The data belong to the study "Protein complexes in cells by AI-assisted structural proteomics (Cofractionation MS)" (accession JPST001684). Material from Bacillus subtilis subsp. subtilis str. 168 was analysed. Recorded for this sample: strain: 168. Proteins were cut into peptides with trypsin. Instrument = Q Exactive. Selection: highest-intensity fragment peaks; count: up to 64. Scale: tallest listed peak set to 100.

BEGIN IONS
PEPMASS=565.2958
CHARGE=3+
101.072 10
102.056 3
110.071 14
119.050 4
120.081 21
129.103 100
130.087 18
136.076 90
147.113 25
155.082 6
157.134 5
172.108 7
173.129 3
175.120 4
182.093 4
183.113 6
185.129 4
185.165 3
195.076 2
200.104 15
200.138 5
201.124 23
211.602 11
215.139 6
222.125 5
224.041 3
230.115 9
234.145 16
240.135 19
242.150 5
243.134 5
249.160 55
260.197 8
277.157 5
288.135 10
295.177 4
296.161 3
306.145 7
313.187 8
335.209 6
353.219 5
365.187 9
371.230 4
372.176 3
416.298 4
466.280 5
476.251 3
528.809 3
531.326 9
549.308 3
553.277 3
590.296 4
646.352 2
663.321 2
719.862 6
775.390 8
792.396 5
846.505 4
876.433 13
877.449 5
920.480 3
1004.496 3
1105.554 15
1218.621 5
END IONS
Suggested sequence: YIQAITQTEDDRIK
Posterior probability: 99%
Calculated monoisotopic mass: 1692.8683 Da
Precursor error: -1.6 ppm
Backbone bonds with an ion: 11 of 13
Neutral mass: 1692.866 Da
Order taken from the database: Y1-I2, Q3-A4
Ions assigned: immonium Q at 101.072, immonium E at 102.056, y1-H2O at 129.103, y1-NH3 at 130.087, immonium Y at 136.076, y1 at 147.113, y3-NH3++ at 200.138, a2 at 249.160, y2 at 260.197, b2 at 277.157, int(IQA) at 313.187, y3 at 416.298, b4 at 476.251, y4 at 531.326, y9++ at 553.277, y5 at 646.352, y6 at 775.390, y7 at 876.433, y8 at 1004.496, y9 at 1105.554, y10 at 1218.621